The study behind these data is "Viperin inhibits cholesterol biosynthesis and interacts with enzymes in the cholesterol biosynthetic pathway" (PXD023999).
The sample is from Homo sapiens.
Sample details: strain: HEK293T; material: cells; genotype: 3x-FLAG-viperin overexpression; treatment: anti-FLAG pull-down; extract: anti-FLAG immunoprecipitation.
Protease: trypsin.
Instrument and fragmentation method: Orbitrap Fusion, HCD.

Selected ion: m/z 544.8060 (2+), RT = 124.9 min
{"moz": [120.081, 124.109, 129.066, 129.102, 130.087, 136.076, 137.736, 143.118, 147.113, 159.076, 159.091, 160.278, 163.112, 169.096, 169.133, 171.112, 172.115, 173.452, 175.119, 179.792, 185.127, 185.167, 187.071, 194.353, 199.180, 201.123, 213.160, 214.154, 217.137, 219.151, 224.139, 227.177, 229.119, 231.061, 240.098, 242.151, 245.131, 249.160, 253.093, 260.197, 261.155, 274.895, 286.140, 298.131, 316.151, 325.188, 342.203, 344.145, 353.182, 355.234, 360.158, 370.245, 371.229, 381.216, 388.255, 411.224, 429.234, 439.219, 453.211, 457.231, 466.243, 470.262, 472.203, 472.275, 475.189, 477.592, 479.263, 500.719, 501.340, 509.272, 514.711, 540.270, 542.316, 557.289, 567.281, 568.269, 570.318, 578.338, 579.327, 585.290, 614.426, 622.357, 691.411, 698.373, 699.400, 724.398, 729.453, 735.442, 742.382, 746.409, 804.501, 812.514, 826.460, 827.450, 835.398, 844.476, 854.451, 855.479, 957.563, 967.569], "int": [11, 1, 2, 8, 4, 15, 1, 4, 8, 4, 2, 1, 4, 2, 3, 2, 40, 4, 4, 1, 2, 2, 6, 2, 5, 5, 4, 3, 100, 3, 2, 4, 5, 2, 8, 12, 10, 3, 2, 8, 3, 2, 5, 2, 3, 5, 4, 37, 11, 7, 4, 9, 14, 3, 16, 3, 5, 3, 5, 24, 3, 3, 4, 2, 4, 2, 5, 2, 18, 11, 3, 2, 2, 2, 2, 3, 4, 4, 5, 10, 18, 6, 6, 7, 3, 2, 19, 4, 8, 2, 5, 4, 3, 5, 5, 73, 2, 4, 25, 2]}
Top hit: MLDDLLQLK - 99%
Chemical formula: C48H85N11O15S | Calculated mass: 1087.5947 Da | Mass error: +2.5 ppm | Bonds covered: 8 of 8 | Protein match: T-complex protein 1 subunit eta (CCT7, Q99832) | Residues: 185-193 | Precursor neutral mass: 1087.597 Da | Residues whose order the peaks leave open: none
Fragment matches: 217.137 [a2+], 844.476 [y7+], 344.145 [int LDD], 957.563 [y8+], 457.231 [int LDDL], 729.453 [y6+], 501.340 [y4+], 614.426 [y5+], 388.255 [y3+], 371.229 [y3-NH3+], 242.151 [int LQ], 245.131 [b2+], 370.245 [y3-H2O+], 260.197 [y2+], 147.113 [y1+], 129.102 [y1-H2O+], 355.234 [int LLQ], 201.123 [int LD-CO], 827.450 [y7-NH3+], 199.180 [int LL-CO], 229.119 [int LD], 227.177 [int LL], 130.087 [y1-NH3+], 360.158 [b3+], 475.189 [b4+], 342.203 [int DLL], 470.262 [int DLLQ], 826.460 [y7-H2O+], 214.154 [int LQ-CO], 231.061 [int DD]